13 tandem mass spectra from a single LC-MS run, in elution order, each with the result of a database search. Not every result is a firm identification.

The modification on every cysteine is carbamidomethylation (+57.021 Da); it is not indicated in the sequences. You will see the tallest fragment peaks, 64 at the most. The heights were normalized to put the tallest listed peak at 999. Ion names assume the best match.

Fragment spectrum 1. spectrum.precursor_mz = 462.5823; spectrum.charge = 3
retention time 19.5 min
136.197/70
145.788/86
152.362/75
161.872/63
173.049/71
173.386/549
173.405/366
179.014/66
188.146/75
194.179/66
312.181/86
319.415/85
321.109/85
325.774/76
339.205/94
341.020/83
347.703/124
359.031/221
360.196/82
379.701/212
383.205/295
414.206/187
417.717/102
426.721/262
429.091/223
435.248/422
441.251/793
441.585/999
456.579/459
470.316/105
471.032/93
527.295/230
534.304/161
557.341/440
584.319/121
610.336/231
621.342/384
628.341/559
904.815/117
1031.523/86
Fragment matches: 347.70 y6-CH4SO^2+, 360.20 internal IVM(+15.99), 379.70 y6^2+, 383.21 b7^2+, 414.21 b4, 417.72 b8-H2O^2+, 426.72 b8^2+, 441.25 precursor-CH4SO^3+, 441.59 precursor-CH4SO^3+ 13C, 456.58 precursor-H2O^3+, 527.30 b5, 534.30 y4, 557.34 y5-CH4SO, 610.34 b6-H2O, 621.34 y5, 628.34 b6
Interpretation: RGEAITHSIVM(+15.99)R
Probability correct: 90%

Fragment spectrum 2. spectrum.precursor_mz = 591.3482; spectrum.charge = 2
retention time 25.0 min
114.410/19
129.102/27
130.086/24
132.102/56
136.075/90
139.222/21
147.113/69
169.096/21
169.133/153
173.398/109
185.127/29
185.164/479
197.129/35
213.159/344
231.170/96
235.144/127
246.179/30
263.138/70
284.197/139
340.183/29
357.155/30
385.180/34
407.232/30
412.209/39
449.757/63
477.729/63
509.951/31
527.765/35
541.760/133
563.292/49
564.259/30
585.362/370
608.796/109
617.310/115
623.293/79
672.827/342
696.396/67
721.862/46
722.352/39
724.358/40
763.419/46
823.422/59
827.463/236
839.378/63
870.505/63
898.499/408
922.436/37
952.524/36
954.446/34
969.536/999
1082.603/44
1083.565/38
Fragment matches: 185.13 b2, 284.20 b3, 449.76 y8^2+, 827.46 y7, 898.50 y8
Interpretation: ALVADLLPVDR
Probability correct: 90%

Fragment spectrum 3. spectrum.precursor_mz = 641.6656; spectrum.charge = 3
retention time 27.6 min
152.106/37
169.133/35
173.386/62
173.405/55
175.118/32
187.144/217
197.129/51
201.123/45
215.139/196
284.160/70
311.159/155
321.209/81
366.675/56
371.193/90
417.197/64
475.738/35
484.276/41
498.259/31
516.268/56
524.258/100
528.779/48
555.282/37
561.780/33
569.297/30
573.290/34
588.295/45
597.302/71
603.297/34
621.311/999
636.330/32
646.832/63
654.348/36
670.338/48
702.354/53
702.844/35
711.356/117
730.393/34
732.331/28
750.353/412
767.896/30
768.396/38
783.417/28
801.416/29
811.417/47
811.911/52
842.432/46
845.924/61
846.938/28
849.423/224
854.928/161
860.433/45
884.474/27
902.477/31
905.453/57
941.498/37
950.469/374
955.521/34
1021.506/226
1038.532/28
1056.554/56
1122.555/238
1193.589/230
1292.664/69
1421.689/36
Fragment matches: 175.12 y1, 187.14 a2, 197.13 b2-H2O, 201.12 internal SI, 215.14 b2, 284.16 b3-H2O, 311.16 y5^2+, 366.68 y6-H2O^2+, 371.19 b4-H2O, 417.20 internal SSIE, 475.74 y8^2+, 484.28 b5-H2O, 524.26 y4, 561.78 y10^2+, 588.30 y11-H2O^2+, 597.30 y11^2+, 603.30 y5-H2O, 621.31 y5, 646.83 y12^2+, 702.35 y13-H2O^2+, 702.84 y13-NH3^2+, 711.36 y13^2+, 730.39 b7, 750.35 y6, 767.90 y14^2+, 768.40 y14^2+ 13C, 783.42 b8-H2O, 811.42 y15^2+, 845.92 y16-H2O^2+, 849.42 y7, 854.93 y16^2+, 884.47 b9-H2O, 902.48 b9, 905.45 y17^2+, 950.47 y8, 1021.51 y9, 1056.55 b11-H2O, 1122.56 y10, 1193.59 y11, 1292.66 y12, 1421.69 y13
Interpretation: LTSSIEVATATVEPPHDR
Probability correct: 99%

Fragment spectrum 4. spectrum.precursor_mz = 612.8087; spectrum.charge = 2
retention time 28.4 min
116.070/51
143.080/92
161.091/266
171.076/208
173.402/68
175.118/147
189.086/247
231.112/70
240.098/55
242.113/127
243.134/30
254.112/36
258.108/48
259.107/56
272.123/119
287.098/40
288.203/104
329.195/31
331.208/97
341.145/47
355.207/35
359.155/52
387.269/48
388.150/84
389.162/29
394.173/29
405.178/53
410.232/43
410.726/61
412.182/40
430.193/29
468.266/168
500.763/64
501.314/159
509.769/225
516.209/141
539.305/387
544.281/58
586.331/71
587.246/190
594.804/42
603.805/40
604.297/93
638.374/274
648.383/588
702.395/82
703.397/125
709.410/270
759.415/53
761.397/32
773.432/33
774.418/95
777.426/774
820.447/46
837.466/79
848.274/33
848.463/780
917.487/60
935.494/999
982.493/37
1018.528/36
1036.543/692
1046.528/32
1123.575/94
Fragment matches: 175.12 y1, 231.11 a2, 259.11 b2, 331.21 y3, 355.21 y7^2+, 388.15 b3, 405.18 internal FEQ, 410.73 y8-NH3^2+, 468.27 y4, 516.21 b4, 539.31 y5, 587.25 b5, 603.81 precursor-H2O^2+, 604.30 precursor-NH3^2+, 638.37 y6, 709.41 y7, 820.45 y8-NH3, 837.47 y8
Interpretation: (-17.03)-QFEQAVAHGVR
Probability correct: 99%
Another precursor seems to contribute: NGDYAPYLPGR, charge 2, m/z 611.80; its peaks: 287.10 b3, 329.20 y3, 702.40 y6, 773.43 y7

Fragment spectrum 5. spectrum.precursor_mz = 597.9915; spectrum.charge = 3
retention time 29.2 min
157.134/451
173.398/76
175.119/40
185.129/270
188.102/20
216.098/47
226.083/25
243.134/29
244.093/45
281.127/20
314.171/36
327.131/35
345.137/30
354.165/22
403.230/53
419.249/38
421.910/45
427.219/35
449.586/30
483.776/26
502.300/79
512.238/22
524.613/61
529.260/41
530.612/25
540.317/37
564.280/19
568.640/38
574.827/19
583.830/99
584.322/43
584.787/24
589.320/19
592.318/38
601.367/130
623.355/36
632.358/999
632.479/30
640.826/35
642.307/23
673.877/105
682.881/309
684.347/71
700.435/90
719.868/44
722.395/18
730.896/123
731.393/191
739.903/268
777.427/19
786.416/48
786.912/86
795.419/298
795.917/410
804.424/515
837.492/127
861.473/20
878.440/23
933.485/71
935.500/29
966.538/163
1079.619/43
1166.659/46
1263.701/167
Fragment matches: 157.13 a2, 175.12 y1, 185.13 b2, 188.10 internal NT-CO, 216.10 internal NT, 226.08 internal EN-H2O, 243.13 internal LE, 244.09 internal EN, 314.17 b3, 403.23 y3, 419.25 y7^2+, 427.22 internal PSIE, 483.78 y8^2+, 502.30 y4, 512.24 b5-NH3, 529.26 b5, 540.32 y9^2+, 564.28 internal PSIEH, 574.83 y10-H2O^2+, 583.83 y10^2+, 592.32 precursor-NH3^3+, 601.37 y5, 623.36 y11-H2O^2+, 632.36 y11^2+, 673.88 y12-H2O^2+, 682.88 y12^2+, 700.44 y6, 730.90 y13-H2O^2+, 731.39 y13-NH3^2+, 739.90 y13^2+, 795.42 y14-H2O^2+, 795.92 y14-NH3^2+, 804.42 y14^2+, 837.49 y7, 966.54 y8, 1079.62 y9, 1166.66 y10, 1263.70 y11
Interpretation: ALENTPSIEHVVVVER
Probability correct: 99%

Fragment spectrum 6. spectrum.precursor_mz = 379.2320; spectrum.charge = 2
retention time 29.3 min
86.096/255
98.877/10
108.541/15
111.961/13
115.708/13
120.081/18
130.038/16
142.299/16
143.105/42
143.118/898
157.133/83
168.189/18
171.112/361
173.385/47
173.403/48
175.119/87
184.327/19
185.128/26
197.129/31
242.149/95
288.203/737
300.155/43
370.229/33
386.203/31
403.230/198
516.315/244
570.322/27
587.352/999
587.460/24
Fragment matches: 86.10 immonium L/I, 143.12 a2, 157.13 internal LA-CO, 171.11 b2, 175.12 y1, 185.13 internal LA, 242.15 b3, 288.20 y2, 300.16 internal ALD, 370.23 precursor-H2O^2+, 386.20 y3-NH3, 403.23 y3, 516.32 y4, 570.32 y5-NH3, 587.35 y5
Interpretation: GLALDLR
Probability correct: 99%

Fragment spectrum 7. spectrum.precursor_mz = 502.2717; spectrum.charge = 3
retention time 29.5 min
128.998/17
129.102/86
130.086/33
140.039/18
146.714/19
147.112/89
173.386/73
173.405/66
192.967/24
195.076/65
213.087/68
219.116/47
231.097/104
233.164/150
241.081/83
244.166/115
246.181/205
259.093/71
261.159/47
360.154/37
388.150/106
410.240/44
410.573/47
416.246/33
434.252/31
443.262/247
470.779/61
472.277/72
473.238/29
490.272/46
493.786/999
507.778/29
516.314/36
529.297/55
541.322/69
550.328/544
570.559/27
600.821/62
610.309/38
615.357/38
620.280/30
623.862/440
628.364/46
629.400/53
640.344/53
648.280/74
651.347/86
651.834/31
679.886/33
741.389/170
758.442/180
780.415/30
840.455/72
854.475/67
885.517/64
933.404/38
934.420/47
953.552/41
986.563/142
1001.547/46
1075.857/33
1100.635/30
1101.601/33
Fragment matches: 129.10 y1-H2O, 130.09 y1-NH3, 147.11 y1, 231.10 a2, 233.16 internal FL-CO, 241.08 b2-H2O, 246.18 y2, 259.09 b2, 261.16 internal FL, 388.15 b3-H2O, 416.25 y11^3+, 434.25 y8-H2O^2+, 443.26 y8^2+, 493.79 y9^2+, 529.30 y5, 541.32 y10-H2O^2+, 550.33 y10^2+, 623.86 y11^2+, 885.52 y8, 986.56 y9
Interpretation: EEFLTSIRPGEVK
Probability correct: 99%

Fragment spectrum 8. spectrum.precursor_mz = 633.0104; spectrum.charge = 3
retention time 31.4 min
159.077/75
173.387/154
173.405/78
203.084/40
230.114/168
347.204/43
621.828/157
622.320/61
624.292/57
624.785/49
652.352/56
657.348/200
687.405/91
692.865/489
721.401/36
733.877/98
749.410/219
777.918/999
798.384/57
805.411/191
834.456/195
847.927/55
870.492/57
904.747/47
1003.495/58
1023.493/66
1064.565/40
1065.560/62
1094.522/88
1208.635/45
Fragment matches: 159.08 b2, 230.11 b3, 347.20 y3, 621.83 y11^2+, 657.35 y12^2+, 692.87 y13^2+, 749.41 y14^2+, 777.92 y15^2+, 834.46 y16^2+
Interpretation: TGAIGLAAPEVADRLDTAR
Probability correct: 90%

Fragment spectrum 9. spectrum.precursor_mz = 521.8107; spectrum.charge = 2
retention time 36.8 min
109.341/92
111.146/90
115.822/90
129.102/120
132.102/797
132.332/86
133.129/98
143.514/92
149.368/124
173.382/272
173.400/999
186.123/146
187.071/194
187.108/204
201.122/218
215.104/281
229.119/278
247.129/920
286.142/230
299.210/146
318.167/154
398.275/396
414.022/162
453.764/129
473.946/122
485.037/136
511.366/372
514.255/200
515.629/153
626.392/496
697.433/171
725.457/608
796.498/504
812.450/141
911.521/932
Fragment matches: 132.10 y1, 186.12 b2, 187.07 internal AD, 187.11 internal DV-CO, 215.10 internal DV, 229.12 y2-H2O, 247.13 y2, 286.14 internal DVA, 299.21 b3, 318.17 y3, 398.28 b4, 511.37 b5, 514.26 y5-H2O, 626.39 b6, 725.46 b7, 796.50 b8, 911.52 b9
Interpretation: GKLVIDVADL
Probability correct: 99%

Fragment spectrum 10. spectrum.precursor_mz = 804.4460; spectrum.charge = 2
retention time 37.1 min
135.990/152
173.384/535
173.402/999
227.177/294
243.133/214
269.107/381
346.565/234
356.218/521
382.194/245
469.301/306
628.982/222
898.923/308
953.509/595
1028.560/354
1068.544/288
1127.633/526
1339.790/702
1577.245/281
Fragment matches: 269.11 b2, 382.19 b3, 1028.56 y8, 1127.63 y9, 1339.79 y11
Interpretation: HMLVVQVIAQQWR
Probability correct: 90%

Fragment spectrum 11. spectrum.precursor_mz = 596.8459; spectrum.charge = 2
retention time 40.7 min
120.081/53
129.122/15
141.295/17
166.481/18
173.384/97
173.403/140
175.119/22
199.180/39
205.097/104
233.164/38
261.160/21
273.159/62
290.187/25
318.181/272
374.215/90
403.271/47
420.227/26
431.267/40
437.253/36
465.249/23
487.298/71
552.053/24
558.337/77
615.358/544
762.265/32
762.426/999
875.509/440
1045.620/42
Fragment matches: 120.08 immonium F, 175.12 y1, 205.10 b2, 233.16 internal IF-CO, 261.16 internal IF, 290.19 a3, 318.18 b3, 374.22 y4, 403.27 a4, 431.27 b4, 487.30 y5, 558.34 y6, 615.36 y7, 762.43 y8, 875.51 y9, 1045.62 y11
Interpretation: FGIIFGALGAAR
Probability correct: 99%

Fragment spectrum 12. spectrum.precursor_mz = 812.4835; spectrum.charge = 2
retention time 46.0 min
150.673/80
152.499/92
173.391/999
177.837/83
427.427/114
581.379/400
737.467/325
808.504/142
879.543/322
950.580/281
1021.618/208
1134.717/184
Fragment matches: 581.38 y5, 737.47 y7, 808.50 y8, 879.54 y9, 950.58 y10, 1021.62 y11
Interpretation: LSFAALAAAAGVPVLPR
Probability correct: 90%

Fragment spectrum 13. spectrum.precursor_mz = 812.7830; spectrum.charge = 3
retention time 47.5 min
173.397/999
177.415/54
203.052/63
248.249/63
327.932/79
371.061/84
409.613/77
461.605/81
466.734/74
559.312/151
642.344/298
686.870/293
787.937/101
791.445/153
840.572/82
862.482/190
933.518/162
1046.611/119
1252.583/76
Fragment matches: 791.45 y7, 862.48 y8, 933.52 y9, 1046.61 y10
Interpretation: VPMNTVPPPALTTALAAFATTPVR
Probability correct: 60%

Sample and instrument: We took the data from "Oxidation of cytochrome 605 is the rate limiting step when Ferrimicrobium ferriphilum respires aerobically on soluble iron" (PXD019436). In terms of species, the sample is from Ferrimicrobium acidiphilum DSM 19497. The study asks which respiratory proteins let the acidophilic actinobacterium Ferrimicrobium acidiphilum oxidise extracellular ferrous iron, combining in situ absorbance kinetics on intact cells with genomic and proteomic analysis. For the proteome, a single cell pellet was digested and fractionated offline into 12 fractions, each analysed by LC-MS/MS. Sample details: run type: fraction series; strain: DSM 19497; material: cells; fraction: basic reverse phase fraction 08. Proteins were cut into peptides with trypsin. Fragmentation was carried out by HCD, with Orbitrap Fusion as the instrument.